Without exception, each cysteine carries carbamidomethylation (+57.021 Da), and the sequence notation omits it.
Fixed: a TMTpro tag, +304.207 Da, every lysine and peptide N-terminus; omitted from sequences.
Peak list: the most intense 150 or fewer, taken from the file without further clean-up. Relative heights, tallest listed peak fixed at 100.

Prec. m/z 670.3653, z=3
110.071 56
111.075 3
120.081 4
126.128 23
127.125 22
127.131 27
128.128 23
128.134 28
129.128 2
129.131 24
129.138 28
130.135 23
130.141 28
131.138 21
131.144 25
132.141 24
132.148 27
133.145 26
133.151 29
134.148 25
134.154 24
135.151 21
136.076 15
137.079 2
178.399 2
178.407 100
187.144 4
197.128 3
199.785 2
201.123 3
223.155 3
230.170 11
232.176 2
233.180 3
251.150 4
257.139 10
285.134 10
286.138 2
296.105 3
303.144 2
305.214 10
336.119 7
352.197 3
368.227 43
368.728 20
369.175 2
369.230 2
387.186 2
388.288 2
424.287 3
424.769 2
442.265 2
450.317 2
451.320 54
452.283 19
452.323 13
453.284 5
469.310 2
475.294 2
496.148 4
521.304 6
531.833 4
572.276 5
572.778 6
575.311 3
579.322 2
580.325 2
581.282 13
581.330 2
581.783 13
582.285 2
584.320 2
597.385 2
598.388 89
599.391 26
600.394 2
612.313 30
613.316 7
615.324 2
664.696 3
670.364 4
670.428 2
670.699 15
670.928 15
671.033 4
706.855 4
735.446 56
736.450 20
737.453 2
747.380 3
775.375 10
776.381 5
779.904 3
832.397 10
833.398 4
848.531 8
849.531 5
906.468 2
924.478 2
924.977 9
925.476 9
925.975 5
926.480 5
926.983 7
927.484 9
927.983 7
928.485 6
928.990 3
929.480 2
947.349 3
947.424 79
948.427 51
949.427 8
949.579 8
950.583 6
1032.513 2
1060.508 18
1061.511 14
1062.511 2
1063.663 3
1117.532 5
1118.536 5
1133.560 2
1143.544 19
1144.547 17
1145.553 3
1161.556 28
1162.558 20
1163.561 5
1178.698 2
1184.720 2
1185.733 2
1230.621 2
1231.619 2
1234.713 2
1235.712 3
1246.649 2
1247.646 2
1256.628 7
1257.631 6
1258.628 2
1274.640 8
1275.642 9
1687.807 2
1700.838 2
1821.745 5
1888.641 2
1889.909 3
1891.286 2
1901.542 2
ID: FCYGDITIHFK, near certain
Molecular formula: C82[13C]14H143N17[15N]4O23S; Precursor error: +0.2 ppm; Share of listed intensity explained: 79%; Bond coverage: 10 of 10; Organism: Homo sapiens; Observed mass: 2008.074 Da; Residues whose order the peaks leave open: none
Ion assignments:
- 598.388: y2
- 947.424: b5
- 110.071: imm. H
- 735.446: y3
- 451.320: y1
- 948.427: b5 isotope
- 368.227: y3 2+
- 612.313: b2
- 133.151: tag reporter
- 130.141: tag reporter
- 1161.556: b7
- 129.138: tag reporter
- 128.134: tag reporter
- 127.131: tag reporter
- 132.148: tag reporter
- 599.391: y2 isotope
- 133.145: tag reporter
- 134.148: tag reporter
- 131.144: tag reporter
- 134.154: tag reporter
- 129.131: tag reporter
- 132.141: tag reporter
- 130.135: tag reporter
- 126.128: tag reporter
- 128.128: tag reporter
- 127.125: tag reporter
- 135.151: tag reporter
- 131.138: tag reporter
- 1162.558: b7 isotope
- 736.450: y3 isotope
- 368.728: y3 2+ isotope
- 1143.544: b7-H2O
- 452.283: b1
- 1060.508: b6
- 1144.547: b7-H2O isotope
- 136.076: imm. Y
- 1061.511: b6 isotope
- 452.323: y1 isotope
- 257.139: int. HF-CO
- 832.397: b4
- 775.375: b3
- 285.134: int. HF
- 305.214: cleaved tag
- 1275.642: b8 isotope
- 949.579: y5
- 949.427: b5 2nd isotope
- 1274.640: b8
- 848.531: y4
- 336.119: int. YGD
- 613.316: b2 isotope
- 1256.628: b8-H2O
- 1257.631: b8-H2O isotope
- 950.583: y5 isotope
- 1163.561: b7 2nd isotope
- 776.381: b3 isotope
- 849.531: y4 isotope
- 453.284: b1 isotope
- 833.398: b4 isotope
- 670.364: precursor 3+
- 251.150: int. IH
- 531.833: y6 2+
- 120.081: imm. F
- 496.148: int. CYGD
- 424.287: a1
- 664.696: precursor-NH3 3+
- 1145.553: b7-H2O 2nd isotope
- 111.075: imm. H isotope
- 352.197: int. TIH
- 223.155: int. IH-CO
- 747.380: a3
- 1235.712: y8 isotope
- 737.453: y3 2nd isotope
- 1234.713: y8
- 387.186: int. GDIT
- 286.138: int. GDI
- 600.394: y2 2nd isotope
- 584.320: a2
- 1246.649: a8
- 475.294: y5 2+
- 424.769: y4 2+
- 1062.511: b6 2nd isotope
- 1032.513: a6
- 369.230: y3 2+ 2nd isotope
- 1258.628: b8-H2O 2nd isotope
- 1247.646: a8 isotope
- 137.079: imm. Y isotope
- 1133.560: a7
- 129.128: tag reporter

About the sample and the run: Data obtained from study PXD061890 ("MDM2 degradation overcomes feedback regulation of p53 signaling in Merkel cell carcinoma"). Organism: Homo sapiens. Proteins were cut into peptides with trypsin. MS instrument: Orbitrap Fusion Lumos | fragmentation: HCD.